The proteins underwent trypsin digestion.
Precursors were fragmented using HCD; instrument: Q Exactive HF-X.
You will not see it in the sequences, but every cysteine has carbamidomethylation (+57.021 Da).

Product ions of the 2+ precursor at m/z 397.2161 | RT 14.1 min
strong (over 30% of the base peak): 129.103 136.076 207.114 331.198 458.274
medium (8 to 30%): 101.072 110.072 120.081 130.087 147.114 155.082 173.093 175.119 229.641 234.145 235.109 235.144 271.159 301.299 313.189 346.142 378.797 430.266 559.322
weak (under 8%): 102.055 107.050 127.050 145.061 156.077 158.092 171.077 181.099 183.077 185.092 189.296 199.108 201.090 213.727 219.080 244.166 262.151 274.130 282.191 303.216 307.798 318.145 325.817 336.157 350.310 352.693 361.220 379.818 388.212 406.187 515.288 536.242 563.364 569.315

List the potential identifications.
AYTPVSR, probability 0.95

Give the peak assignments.
136.076 is Imm-Y; 458.274 is y4; 207.114 is a2; 559.322 is y5; 229.641 is y4^2+; 175.119 is y1; 235.109 is b2; 271.159 is y5-18^2+; 361.220 is y3; 352.693 is y6-18^2+; 336.157 is b3; 388.212 is parent-18^2+; 158.092 is y1-17; 262.151 is y2; 199.108 is internal TP; 181.099 is internal TP-18; 318.145 is b3-18

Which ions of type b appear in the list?
b2 and b3.

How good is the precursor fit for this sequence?
theoretical_mz=397.2138; error=+5.8 ppm.

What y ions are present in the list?
y1, y2, y3, y4 and y5.